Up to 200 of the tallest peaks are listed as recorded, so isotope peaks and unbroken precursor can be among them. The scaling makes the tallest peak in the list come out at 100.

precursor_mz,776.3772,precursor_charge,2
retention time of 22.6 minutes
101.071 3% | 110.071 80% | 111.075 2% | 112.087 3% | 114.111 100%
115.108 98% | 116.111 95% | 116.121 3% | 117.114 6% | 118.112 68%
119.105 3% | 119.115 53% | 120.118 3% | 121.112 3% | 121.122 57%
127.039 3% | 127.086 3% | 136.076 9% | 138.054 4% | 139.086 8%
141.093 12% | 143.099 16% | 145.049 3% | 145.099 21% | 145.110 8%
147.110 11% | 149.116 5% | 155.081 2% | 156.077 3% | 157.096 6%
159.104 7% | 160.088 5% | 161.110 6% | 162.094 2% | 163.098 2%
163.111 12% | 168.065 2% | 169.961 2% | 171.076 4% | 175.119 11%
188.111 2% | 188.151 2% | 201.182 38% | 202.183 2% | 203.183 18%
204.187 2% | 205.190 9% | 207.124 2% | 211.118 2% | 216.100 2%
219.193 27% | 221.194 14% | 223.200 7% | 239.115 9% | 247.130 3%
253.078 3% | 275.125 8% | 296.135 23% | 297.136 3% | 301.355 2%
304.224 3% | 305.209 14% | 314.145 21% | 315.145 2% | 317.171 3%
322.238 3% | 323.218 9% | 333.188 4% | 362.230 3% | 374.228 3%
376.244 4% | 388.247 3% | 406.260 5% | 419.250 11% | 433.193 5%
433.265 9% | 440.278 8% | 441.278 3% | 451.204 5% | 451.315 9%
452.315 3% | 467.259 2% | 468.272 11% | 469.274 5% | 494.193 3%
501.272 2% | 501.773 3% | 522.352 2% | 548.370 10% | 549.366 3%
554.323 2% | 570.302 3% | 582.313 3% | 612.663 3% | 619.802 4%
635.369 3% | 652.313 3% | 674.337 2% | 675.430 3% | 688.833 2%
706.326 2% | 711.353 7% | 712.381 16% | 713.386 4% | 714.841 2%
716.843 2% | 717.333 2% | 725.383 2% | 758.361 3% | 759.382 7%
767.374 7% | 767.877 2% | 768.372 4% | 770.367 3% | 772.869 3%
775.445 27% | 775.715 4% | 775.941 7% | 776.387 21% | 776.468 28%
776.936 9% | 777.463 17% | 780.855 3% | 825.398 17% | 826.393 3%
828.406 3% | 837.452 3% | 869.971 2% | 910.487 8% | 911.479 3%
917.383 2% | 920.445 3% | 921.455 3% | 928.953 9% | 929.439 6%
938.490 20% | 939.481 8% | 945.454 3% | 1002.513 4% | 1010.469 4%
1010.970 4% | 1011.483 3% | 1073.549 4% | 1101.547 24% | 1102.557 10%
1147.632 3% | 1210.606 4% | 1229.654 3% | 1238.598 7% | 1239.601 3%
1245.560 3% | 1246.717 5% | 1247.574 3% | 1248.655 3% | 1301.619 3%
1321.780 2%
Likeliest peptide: [iTRAQ8plex]-NYEGGIYHHTG (0.99)
Mass error: -1.4 ppm
Bond coverage: 7 of 10
Species: Penaeus vannamei
Precursor neutral mass: 1550.740 Da
Termini: one end was not made by the enzyme
Ion assignments: 110.071 immonium H | 111.075 immonium H iso1 | 114.111 reporter | 115.108 reporter | 116.111 reporter | 116.121 reporter | 117.114 reporter | 118.112 reporter | 119.105 reporter | 119.115 reporter | 120.118 reporter | 121.112 reporter | 121.122 reporter | 136.076 immonium Y | 296.135 y3-H2O | 297.136 y3-H2O iso1 | 305.209 cleaved tag | 314.145 y3 | 315.145 y3 iso1 | 419.250 b1 | 433.193 y4-H2O | 451.204 y4 | 554.323 a2 | 582.313 b2 | 619.802 b8²⁺ | 711.353 b3 | 767.374 parent-H2O²⁺ | 767.877 parent-H2O²⁺ iso1 | 768.372 parent-H2O²⁺ iso2 | 825.398 b5 | 910.487 a6 | 921.455 b6-NH3 | 938.490 b6 | 1073.549 a7 | 1101.547 b7 | 1102.557 b7 iso1 | 1210.606 a8 | 1238.598 b8 | 1239.601 b8 iso1

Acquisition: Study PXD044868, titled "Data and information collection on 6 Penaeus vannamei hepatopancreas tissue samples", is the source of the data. The biological source of the sample is Penaeus vannamei. The sample: material: hepatopancreas; treatment: white spot syndrome virus infection; time: 12 h post infection. Proteins were digested with trypsin. Which instrument? Q Exactive HF.